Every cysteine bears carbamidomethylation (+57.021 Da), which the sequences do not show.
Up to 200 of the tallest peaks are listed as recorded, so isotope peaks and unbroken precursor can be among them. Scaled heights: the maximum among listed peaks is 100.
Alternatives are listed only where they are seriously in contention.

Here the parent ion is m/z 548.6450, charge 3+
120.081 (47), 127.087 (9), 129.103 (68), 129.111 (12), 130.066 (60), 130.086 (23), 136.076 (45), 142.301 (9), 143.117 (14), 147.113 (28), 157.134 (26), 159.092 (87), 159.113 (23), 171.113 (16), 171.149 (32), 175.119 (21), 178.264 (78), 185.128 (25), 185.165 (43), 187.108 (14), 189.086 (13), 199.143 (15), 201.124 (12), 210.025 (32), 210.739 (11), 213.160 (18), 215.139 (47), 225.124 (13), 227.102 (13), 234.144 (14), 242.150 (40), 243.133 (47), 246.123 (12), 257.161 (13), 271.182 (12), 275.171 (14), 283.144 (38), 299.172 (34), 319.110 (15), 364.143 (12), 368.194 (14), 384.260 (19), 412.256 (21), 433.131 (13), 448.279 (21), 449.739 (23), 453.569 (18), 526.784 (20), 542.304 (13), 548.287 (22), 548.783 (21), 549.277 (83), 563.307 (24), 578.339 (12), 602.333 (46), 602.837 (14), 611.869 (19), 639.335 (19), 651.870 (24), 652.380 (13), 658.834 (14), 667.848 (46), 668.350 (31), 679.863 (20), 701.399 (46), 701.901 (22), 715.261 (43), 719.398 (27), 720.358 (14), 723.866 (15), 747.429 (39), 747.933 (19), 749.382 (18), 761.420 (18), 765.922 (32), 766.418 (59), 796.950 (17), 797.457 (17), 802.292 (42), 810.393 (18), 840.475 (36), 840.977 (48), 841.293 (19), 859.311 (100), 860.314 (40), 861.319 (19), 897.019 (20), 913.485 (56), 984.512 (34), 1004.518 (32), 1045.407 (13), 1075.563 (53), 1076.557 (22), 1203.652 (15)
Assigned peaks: [(159.092, "y3-H2O²⁺"), (129.103, "y1-H2O"), (766.418, "y15²⁺ isotope"), (1075.563, "y11"), (243.133, "b2"), (215.139, "a2"), (701.399, "y14²⁺"), (602.333, "y12²⁺"), (1004.518, "y10"), (765.922, "y15²⁺"), (147.113, "y1"), (719.398, "y7"), (651.870, "y13²⁺"), (563.307, "y5"), (130.086, "y1-NH3"), (1076.557, "y11 isotope"), (701.901, "y14²⁺ isotope"), (448.279, "y4"), (1203.652, "y12"), (602.837, "y12²⁺ isotope"), (234.144, "y2"), (225.124, "b2-H2O"), (257.161, "int. KAG")]
Candidate: IEVVKAGDLGVDLTSK - 0.99
Molecular formula: C72H126N18O25; Monoisotopic mass: 1642.9142 Da; Precursor mass error: -0.6 ppm; Intensity explained: 30%; Backbone bonds with an ion: 11 of 15; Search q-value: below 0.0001; Organism: Mus musculus

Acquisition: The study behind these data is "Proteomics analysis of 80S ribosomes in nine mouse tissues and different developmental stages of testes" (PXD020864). Biological source: Mus musculus. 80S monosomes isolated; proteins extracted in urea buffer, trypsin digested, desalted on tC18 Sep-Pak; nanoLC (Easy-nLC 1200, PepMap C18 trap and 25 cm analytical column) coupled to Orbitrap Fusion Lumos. Sample details: material: kidney; time: adult; extract: 80S ribosome (monosome) proteins. The enzyme used for digestion was trypsin. Fragmentation was carried out by HCD, with Orbitrap Fusion Lumos as the instrument.